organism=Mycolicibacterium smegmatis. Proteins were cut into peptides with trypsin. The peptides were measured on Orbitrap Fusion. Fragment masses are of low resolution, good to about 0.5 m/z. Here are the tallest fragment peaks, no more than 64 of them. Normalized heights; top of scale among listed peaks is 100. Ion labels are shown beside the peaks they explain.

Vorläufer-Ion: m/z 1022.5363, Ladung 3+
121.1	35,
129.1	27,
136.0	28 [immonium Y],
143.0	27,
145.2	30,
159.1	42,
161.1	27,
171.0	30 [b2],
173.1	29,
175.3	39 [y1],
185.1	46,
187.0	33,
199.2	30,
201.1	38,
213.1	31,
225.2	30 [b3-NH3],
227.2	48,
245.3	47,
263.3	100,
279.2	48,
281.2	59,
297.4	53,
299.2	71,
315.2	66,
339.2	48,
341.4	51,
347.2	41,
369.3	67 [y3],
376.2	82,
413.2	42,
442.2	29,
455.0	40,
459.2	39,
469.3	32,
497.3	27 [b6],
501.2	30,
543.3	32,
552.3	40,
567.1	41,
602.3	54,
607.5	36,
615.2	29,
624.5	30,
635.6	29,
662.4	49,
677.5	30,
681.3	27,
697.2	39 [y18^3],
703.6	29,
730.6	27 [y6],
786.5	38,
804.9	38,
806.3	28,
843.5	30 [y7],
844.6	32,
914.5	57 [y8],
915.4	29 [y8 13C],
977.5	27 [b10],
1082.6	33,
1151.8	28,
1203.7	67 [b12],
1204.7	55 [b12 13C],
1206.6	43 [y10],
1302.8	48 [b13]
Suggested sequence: AVAALAVEHDLLVITDEVYEALVFDGHR, probability 90%
Modified residues: none | Calculated mass: 3064.5870 Da | Precursor mass error: +0.0 ppm | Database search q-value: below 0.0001 | Protein: PLP-dependent aminotransferases (MSMEG_5725, A0R470) | Taxon: Mycolicibacterium smegmatis | Precursor neutral mass: 3064.587 Da | Residues the ladder does not order: A1-V2, A3-A6, V7-D10, I14-V18, Y19-E20, V23-D25, G26-H27